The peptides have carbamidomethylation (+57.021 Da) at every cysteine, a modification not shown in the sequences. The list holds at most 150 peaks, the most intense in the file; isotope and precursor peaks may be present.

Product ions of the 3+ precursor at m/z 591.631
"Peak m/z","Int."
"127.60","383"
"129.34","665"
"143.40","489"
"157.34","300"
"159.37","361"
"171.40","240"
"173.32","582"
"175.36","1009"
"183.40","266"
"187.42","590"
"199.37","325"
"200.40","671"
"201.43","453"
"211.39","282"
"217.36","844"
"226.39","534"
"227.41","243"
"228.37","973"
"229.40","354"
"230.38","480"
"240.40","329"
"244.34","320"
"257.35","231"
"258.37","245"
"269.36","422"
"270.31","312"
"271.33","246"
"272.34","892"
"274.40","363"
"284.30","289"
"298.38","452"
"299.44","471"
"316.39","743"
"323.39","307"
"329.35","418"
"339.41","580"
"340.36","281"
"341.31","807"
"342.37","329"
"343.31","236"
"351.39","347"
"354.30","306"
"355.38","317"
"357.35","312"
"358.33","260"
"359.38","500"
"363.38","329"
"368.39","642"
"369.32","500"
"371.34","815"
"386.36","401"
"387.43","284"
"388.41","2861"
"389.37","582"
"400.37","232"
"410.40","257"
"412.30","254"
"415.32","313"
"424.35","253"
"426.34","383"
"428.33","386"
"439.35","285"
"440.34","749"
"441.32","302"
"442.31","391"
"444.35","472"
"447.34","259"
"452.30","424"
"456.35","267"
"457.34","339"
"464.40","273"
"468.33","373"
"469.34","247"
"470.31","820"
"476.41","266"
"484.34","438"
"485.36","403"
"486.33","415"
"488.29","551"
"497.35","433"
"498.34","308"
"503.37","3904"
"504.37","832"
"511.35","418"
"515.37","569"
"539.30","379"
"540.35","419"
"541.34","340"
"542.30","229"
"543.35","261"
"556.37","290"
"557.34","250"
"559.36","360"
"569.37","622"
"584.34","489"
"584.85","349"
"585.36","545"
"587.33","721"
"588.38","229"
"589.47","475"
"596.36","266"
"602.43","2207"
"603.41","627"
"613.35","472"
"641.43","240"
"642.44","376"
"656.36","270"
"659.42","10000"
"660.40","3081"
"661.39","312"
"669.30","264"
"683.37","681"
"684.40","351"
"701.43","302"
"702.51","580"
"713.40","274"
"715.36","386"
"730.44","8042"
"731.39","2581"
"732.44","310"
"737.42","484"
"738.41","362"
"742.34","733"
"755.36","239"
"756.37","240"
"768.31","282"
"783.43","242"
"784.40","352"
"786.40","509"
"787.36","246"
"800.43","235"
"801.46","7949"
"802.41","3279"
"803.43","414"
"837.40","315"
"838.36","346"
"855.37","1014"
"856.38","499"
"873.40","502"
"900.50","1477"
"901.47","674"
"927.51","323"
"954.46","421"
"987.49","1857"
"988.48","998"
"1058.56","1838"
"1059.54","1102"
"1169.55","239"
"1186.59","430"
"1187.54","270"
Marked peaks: y1+ (175.36) | b3+ (272.34) | b4-H2O+ (341.31) | y3-NH3+ (371.34) | y3+ (388.41) | y3+ isotope (389.37) | b5-H2O+ (470.31) | b5+ (488.29) | y4+ (503.37) | y4+ isotope (504.37) | b6+ (587.33) | b6+ isotope (588.38) | y5+ (602.43) | y5+ isotope (603.41) | y6+ (659.42) | y6+ isotope (660.40) | b7+ (715.36) | y7+ (730.44) | y7+ isotope (731.39) | b8+ (786.40) | b8+ isotope (787.36) | y8+ (801.46) | y8+ isotope (802.41) | b9-H2O+ (855.37) | b9-H2O+ isotope (856.38) | b9+ (873.40) | y9+ (900.50) | y9+ isotope (901.47) | y10+ (987.49) | y10+ isotope (988.48) | y11+ (1058.56) | y11+ isotope (1059.54) | y12+ (1186.59) | y12+ isotope (1187.54)
Shortlist: {"GDVSEVQASVAAGVDNVR": "99%"}
Modifications: none
Chemical formula: C72H121N23O29
Matched intensity: 59%
Backbone bonds with an ion: 13 of 17
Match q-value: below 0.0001
Protein: Carboxysome shell protein CcmK (ccmK, Q10XY1)
Residues: 48-65
Species: Trichodesmium erythraeum
Precursor neutral mass: 1771.871 Da

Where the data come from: The sample derives from Trichodesmium erythraeum IMS101. The digestion used trypsin. Acquisition instrument: Orbitrap Fusion. Fragment masses are of low resolution, good to about 0.5 m/z.